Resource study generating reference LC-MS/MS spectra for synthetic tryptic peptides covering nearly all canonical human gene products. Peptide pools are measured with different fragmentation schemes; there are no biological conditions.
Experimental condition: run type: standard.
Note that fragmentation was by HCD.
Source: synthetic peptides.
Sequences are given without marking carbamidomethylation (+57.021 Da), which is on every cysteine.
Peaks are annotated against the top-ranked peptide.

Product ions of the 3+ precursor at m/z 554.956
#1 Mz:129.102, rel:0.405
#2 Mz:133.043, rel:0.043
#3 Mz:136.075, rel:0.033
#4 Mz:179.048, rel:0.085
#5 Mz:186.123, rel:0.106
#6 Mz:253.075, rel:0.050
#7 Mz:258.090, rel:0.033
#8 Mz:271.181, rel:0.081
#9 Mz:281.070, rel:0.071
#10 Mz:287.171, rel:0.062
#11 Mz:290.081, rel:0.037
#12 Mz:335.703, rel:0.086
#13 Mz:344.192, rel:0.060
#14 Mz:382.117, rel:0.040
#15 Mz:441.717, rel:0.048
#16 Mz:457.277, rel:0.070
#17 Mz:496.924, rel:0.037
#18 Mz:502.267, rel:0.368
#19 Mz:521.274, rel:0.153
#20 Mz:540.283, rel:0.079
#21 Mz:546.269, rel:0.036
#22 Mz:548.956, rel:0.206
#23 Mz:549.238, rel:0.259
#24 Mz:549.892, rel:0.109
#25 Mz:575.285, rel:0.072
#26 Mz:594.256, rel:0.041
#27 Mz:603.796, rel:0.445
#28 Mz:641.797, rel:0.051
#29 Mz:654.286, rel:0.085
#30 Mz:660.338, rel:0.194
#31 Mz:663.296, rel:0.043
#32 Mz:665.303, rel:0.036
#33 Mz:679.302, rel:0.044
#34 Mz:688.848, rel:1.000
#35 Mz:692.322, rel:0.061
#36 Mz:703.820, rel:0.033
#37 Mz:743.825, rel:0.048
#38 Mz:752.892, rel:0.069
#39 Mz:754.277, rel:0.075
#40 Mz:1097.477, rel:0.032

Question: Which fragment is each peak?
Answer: 688.848 [y12²⁺], 603.796 [y10²⁺], 502.267 [y13³⁺], 548.956 [precursor-H2O³⁺], 660.338 [y11²⁺], 521.274 [y14³⁺], 186.123 [internal GK], 335.703 [y5²⁺], 271.181 [y4²⁺], 575.285 [y9²⁺], 457.277 [b5], 752.892 [y13²⁺], 287.171 [b3], 344.192 [b4], 136.075 [imm(Y)]

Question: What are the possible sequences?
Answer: TGKGLGYNSDEIRPR 0.99